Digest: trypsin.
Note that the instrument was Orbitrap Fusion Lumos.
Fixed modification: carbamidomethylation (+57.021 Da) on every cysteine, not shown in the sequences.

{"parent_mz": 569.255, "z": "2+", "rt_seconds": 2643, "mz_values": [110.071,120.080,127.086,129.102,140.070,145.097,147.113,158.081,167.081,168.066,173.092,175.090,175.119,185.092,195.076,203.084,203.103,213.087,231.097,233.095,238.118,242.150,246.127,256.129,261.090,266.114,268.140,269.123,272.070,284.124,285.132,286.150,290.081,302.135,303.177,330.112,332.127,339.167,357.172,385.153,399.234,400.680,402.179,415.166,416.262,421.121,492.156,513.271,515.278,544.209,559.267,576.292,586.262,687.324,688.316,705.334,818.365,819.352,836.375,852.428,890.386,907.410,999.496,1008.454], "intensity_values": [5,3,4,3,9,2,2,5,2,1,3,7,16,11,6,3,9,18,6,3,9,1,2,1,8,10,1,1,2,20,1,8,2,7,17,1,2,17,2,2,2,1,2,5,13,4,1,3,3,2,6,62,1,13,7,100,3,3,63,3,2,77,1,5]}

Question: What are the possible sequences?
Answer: ETAMECIQR
Est. probability: 0.99

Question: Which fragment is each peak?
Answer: y1 +R (175.119) | y2 +Q (303.177) | y3 +I (416.262) | y4 +C (576.292) | y5 +E (705.334) | y6 +M (836.375) | y7 +A (907.410) | y8 +T (1008.454) | b2 +ET (231.097) | b3 +A (302.135) | y2-NH3 (286.150) | y3-NH3 (399.234) | y4-NH3 (559.267) | y5-H2O (687.324) | y6-H2O (818.365) | y6-NH3 (819.352) | y7-NH3 (890.386) | b2-H2O (213.087) | b3-H2O (284.124) | b4-H2O (415.166) | b5-H2O (544.209) | a2 (203.103) | internal TA-CO (145.097) | internal TA (173.092) | internal AM-CO (175.090) | internal AM (203.084) | internal ME-CO (233.095) | internal IQ (242.150) | internal ME (261.090) | internal EC-H2O (272.070) | internal EC (290.081) | internal AME (332.127) | internal CIQ (402.179) | internal MEC (421.121) | internal AMEC (492.156)

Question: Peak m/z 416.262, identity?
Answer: What appears at m/z 416.262 is y3, namely the last 3 residues (IQR), charge 1+.

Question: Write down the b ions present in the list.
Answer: b2 and b3.

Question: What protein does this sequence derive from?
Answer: Uncharacterized protein (g.18283, A0A1B6H510, Cuerna arida), residues 76 to 84; number of other genes with the same peptide: 1.